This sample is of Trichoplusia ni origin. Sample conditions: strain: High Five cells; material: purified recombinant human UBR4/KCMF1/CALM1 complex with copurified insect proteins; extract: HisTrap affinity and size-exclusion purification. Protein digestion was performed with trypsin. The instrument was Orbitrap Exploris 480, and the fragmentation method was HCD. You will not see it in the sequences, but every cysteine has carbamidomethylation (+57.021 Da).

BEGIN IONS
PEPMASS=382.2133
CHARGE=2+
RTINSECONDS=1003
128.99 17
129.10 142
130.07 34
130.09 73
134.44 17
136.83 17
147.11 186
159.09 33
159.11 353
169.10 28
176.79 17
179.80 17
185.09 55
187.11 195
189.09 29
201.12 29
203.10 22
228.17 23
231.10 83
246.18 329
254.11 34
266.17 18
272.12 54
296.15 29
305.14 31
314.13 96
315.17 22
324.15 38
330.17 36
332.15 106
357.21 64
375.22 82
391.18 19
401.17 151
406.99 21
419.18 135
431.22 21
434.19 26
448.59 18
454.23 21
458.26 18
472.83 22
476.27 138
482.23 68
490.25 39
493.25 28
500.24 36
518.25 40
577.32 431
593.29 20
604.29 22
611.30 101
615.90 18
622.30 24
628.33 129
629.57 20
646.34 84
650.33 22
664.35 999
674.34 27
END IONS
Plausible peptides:
1) VSTTEVK (prob. 99%)
PTMs: none; Formula: C32H58N8O13; Precursor mass error: -0.4 ppm; Explained intensity: 77%; Source protein: SWI/SNF-related matrix-associated actin-dependent regulator of chromatin subfamily E member 1-like isoform X1 (LOC113500358, A0A7E5W8B8); Position in protein: 422-428; Protein's organism: Trichoplusia ni; Measured neutral mass: 762.412 Da
Identified fragments:
147.11 → y(1)
246.18 → y(2)
375.22 → y(3)
476.27 → y(4)
577.32 → y(5)
664.35 → y(6)
187.11 → b(2)
518.25 → b(5)
129.10 → y(1)-H2O
130.09 → y(1)-NH3
228.17 → y(2)-H2O
357.21 → y(3)-H2O
458.26 → y(4)-H2O
646.34 → y(6)-H2O
169.10 → b(2)-H2O
500.24 → b(5)-H2O
159.11 → a(2)
490.25 → a(5)
185.09 → int(TT-H2O)
189.09 → int(ST)
203.10 → int(TT)
231.10 → int(TE)
314.13 → int(TTE-H2O)
330.17 → int(TEV)
332.15 → int(TTE)
419.18 → int(STTE)
431.22 → int(TTEV)